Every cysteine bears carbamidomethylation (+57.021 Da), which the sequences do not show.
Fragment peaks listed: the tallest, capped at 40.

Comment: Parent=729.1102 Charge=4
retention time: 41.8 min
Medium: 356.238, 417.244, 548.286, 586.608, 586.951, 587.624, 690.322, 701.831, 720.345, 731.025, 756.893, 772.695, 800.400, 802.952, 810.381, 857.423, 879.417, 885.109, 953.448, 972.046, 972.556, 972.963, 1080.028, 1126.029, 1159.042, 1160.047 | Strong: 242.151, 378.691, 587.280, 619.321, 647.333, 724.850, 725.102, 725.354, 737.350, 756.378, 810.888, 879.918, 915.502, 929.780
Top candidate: KDQLLFTYFHFASSEELTHAMLER, probability 0.90
Modifications: none
Chemical formula: C133H197N33O39S
Calculated mass: 2912.4167 Da
Error: -1.7 ppm
Bond coverage: 11 of 23
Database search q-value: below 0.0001
Observed mass: 2912.412 Da
Order not shown by the fragments: K1-L4, F6-F9, S13-L17, L22-R24
Peaks accounted for: y3 = 417.244 | y4 = 548.286 | y5 = 619.321 | y6 = 756.378 | y6^2+ = 378.691 | y7 = 857.423 | y12^2+ = 701.831 | y13^2+ = 737.350 | y14^2+ = 810.888 | y15^2+ = 879.417 | y15^3+ = 586.608 | y19^3+ = 772.695 | y20^3+ = 810.381 | b10^2+ = 647.333 | precursor-17^4+ = 724.850 | internal QL = 242.151 | precursor-17^4+ iso1 = 725.102 | precursor-17^4+ iso2 = 725.354 | y15^2+ iso1 = 879.918

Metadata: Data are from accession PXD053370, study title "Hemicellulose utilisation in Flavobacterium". Source species: Flavobacterium sp. F52. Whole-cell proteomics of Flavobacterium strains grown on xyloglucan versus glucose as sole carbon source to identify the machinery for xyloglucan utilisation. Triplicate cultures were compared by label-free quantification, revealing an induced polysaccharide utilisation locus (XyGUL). Experimental condition: strain: DSM2064 (UW101); material: whole cells; medium: minimal A medium with xyloglucan. Enzymatic digestion was performed using trypsin. Tandem mass spectra were obtained on Orbitrap Fusion.